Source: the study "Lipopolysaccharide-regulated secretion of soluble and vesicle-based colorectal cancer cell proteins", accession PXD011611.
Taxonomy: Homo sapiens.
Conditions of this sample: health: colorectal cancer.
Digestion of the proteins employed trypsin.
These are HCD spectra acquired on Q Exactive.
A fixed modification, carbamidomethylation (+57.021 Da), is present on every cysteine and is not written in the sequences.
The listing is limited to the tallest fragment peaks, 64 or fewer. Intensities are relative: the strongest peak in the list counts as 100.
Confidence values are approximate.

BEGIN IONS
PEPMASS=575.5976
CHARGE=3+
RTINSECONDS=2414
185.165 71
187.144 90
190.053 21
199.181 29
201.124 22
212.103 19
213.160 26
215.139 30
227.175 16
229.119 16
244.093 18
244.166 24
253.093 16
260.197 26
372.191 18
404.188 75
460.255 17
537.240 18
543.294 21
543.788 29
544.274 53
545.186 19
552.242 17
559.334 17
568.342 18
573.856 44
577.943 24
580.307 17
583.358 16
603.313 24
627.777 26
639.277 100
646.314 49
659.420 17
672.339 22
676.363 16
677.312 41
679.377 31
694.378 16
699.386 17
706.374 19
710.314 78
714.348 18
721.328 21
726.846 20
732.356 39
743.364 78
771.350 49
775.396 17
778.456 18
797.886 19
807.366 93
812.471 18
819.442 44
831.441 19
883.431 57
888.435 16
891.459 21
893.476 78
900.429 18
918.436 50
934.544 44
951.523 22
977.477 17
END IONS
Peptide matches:
#1 ILDQGEDFPASEM(+15.99)TR, 0.99
Mods: oxidation on M13; Molecular formula: C72H113N19O28S; Organism: Homo sapiens; Measured neutral mass: 1723.771 Da
Peak assignments: a2 199.181, y3^2 212.103, b2 227.175, y7^2 404.188, y4 552.242, y5 639.277, y6-CH4SO 646.314, y6 710.314, y7-CH4SO 743.364, b7 771.350, y7 807.366